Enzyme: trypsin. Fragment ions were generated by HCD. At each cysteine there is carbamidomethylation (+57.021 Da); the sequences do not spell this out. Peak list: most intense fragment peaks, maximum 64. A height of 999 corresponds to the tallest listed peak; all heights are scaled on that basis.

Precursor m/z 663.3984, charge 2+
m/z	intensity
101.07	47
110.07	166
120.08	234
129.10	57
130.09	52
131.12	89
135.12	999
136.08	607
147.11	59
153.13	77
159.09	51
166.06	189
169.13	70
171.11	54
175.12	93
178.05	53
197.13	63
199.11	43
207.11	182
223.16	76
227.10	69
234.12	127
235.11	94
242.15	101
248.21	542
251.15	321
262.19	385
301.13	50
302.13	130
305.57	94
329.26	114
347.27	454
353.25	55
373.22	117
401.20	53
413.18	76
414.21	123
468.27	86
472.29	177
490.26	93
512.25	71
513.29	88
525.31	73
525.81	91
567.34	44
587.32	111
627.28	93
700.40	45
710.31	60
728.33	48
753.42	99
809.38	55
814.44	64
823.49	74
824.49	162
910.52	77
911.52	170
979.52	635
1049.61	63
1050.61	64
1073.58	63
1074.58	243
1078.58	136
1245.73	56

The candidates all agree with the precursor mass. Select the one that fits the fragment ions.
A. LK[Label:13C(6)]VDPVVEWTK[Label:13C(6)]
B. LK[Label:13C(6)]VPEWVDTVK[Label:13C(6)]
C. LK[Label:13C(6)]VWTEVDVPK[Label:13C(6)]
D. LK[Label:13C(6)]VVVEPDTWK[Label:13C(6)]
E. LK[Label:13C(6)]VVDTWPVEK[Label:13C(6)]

B
In terms of matched b and y ions, the counts are 7 for A, 11 for B, 7 for C, 7 for D and 7 for E.

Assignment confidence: 0.99
Assignments: 153.13 y1, 353.25 y3, 468.27 y4, 567.34 y5, 753.42 y6, 979.52 y8, 490.26 y8++, 1078.58 y9, 248.21 b2, 347.27 b3, 1074.58 b9, 135.12 y1-H2O, 329.26 b3-H2O, 413.18 int(PEW), 512.25 int(VPEW), 627.28 int(PEWVD), 728.33 int(PEWVDT), 159.09 imm(W)